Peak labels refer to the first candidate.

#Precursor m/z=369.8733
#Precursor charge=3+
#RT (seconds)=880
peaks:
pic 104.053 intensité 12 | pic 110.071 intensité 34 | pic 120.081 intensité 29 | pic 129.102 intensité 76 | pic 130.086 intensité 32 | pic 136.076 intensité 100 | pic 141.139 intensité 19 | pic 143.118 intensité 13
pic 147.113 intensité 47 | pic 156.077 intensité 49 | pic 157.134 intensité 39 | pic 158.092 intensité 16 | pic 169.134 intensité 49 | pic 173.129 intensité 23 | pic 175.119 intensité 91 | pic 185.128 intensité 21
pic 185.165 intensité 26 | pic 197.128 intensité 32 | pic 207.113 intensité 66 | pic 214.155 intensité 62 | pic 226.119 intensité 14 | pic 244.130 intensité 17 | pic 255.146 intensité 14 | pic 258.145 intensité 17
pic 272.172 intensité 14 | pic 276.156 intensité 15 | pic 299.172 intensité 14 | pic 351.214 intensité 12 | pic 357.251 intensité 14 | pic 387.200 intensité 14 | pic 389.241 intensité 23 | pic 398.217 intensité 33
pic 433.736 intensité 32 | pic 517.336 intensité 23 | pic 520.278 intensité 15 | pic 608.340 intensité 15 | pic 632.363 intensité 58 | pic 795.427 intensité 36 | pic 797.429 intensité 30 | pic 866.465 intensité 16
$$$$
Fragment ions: 147.113 (y1), 276.156 (y2), 389.241 (y3), 517.336 (y4), 632.363 (y5), 795.427 (y6), 398.217 (y6^2), 866.465 (y7), 433.736 (y7^2), 129.102 (y1-H2O), 130.086 (y1-NH3), 258.145 (y2-H2O), 214.155 (a2), 520.278 (YDKL internal), 136.076 (immonium Y)
First choice: (cam)-ALAYDKLEK
Estimated confidence: 0.70

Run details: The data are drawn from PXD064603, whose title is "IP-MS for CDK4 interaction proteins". Sample: Homo sapiens. Recorded for this sample: strain: HEK-293T; material: cells; genotype: Flag-CDK4 overexpression; treatment: anti-Flag immunoprecipitation; time: 48 h after transfection; extract: Flag M2-agarose pull-down, SDS-PAGE. Proteins were subjected to digestion with trypsin. Mass spectrometer: Orbitrap Fusion Lumos. Fragmentation method: HCD.